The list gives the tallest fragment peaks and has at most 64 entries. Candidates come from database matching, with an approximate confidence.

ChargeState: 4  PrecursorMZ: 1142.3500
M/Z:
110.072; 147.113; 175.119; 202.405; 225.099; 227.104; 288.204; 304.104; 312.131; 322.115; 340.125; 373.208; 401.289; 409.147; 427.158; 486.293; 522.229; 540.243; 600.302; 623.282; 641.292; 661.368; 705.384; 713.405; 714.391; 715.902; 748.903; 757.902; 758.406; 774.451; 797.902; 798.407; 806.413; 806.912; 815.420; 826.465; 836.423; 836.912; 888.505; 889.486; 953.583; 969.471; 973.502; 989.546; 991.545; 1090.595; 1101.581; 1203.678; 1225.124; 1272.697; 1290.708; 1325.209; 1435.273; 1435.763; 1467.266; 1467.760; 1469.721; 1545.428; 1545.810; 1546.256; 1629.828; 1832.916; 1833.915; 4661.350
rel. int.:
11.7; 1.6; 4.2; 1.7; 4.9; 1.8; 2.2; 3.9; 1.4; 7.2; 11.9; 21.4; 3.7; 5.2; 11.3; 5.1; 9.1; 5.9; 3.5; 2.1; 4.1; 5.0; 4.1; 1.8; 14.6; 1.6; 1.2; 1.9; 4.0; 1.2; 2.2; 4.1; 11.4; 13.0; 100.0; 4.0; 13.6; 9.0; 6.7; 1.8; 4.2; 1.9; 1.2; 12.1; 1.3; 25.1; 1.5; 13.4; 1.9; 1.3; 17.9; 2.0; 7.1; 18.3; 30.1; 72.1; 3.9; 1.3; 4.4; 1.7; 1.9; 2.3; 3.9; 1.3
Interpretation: VNQDFTNRINKLKNSLFEYQKNNKDSHSLTTNIMEILR
Confidence in the match: 90%
Could also be: none close
PTMs: none; Chemical formula: C198H321N59O63S; Theoretical neutral mass: 4565.3449 Da; Intensity explained: 51%; Cleavages seen: 13 of 37; Protein: Fibrinogen alpha chain (FGA, P02671); Position in protein: 77-114; Measured neutral mass: 4565.371 Da; Residues the ladder does not order: V1-K24, M34-E35
Peak assignments: 110.072: H immonium | 175.119: y(1) | 225.099: int(SH) | 288.204: y(2) | 312.131: int(SHS) | 322.115: int(DSH-H2O) | 340.125: int(DSH) | 401.289: y(3) | 427.158: int(DSHS) | 661.368: y(5) | 714.391: y(12)²⁺ | 748.903: y(13)-H2O²⁺ | 757.902: y(13)²⁺ | 774.451: y(6) | 806.413: y(14)-H2O²⁺ | 806.912: y(14)-NH3²⁺ | 815.420: y(14)²⁺ | 888.505: y(7) | 989.546: y(8) | 1090.595: y(9) | 1203.678: y(10) | 1272.697: y(11)-H2O | 1290.708: y(11) | 1629.828: y(14)

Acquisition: The sample under study is from Homo sapiens. Peptide fragmentation: HCD.